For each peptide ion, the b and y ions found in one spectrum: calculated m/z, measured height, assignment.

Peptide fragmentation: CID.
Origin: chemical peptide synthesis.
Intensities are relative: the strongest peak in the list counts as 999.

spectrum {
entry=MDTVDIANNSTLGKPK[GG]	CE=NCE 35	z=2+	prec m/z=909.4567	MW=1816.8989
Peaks
    peak 358.208 / 999 = y(2)
    peak 1143.612 / 759 = y(10)
    peak 1460.705 / 519 = b(14)
    peak 543.325 / 480 = y(4)
    peak 1072.575 / 410 = y(9)
    peak 844.489 / 300 = y(7)
    peak 656.409 / 220 = y(5)
    peak 1256.696 / 210 = y(11)
    peak 786.423 / 200 = y(14)^2
    peak 1371.723 / 190 = y(12)
    peak 486.303 / 170 = y(3)
    peak 958.532 / 170 = y(8)
    peak 757.457 / 150 = y(6)
    peak 1275.589 / 140 = b(12)
    peak 562.218 / 110 = b(5)
    peak 675.302 / 100 = b(6)
    peak 746.339 / 80 = b(7)
    peak 860.382 / 80 = b(8)
    peak 1332.610 / 80 = b(13)
    peak 686.365 / 60 = y(12)^2
    peak 735.899 / 60 = y(13)^2
    peak 974.425 / 60 = b(9)
    peak 1061.457 / 60 = b(10)
    peak 628.852 / 50 = y(11)^2
    peak 1162.505 / 50 = b(11)
    peak 348.122 / 40 = b(3)
    peak 261.156 / 30 = y(1)
    peak 447.191 / 20 = b(4)
    peak 572.309 / 20 = y(10)^2
    peak 730.856 / 20 = b(14)^2
    peak 1470.791 / 20 = y(13)
    peak 1557.758 / 20 = b(15)
    peak 779.383 / 10 = b(15)^2
}

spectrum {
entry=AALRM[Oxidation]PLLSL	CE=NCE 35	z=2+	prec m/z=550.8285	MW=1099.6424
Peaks
    peak 485.281 / 999 = b(9)^2
    peak 882.523 / 879 = b(8)
    peak 219.134 / 410 = y(2)
    peak 542.355 / 410 = y(5)
    peak 441.765 / 330 = b(8)^2
    peak 769.439 / 300 = b(7)
    peak 332.218 / 120 = y(3)
    peak 385.223 / 120 = b(7)^2
    peak 559.302 / 120 = b(5)
    peak 479.791 / 80 = y(8)^2
    peak 969.555 / 80 = b(9)
    peak 412.267 / 60 = b(4)
    peak 328.681 / 50 = b(6)^2
    peak 689.390 / 50 = y(6)
    peak 445.302 / 40 = y(4)
    peak 656.355 / 40 = b(6)
    peak 845.491 / 30 = y(7)
    peak 515.310 / 20 = y(9)^2
    peak 958.575 / 20 = y(8)
}

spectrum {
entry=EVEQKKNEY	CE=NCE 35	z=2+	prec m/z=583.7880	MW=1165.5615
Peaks
    peak 493.251 / 999 = b(8)^2
    peak 519.267 / 979 = y(8)^2
    peak 553.262 / 480 = y(4)
    peak 681.357 / 470 = y(5)
    peak 469.733 / 460 = y(7)^2
    peak 809.415 / 380 = y(6)
    peak 938.458 / 230 = y(7)
    peak 742.409 / 200 = b(6)
    peak 425.167 / 180 = y(3)
    peak 182.081 / 100 = y(1)
    peak 486.219 / 80 = b(4)
    peak 311.124 / 70 = y(2)
    peak 358.161 / 70 = b(3)
    peak 856.452 / 40 = b(7)
    peak 277.134 / 30 = y(4)^2
    peak 341.182 / 30 = y(5)^2
    peak 614.314 / 30 = b(5)
    peak 985.495 / 30 = b(8)
    peak 229.118 / 20 = b(2)
}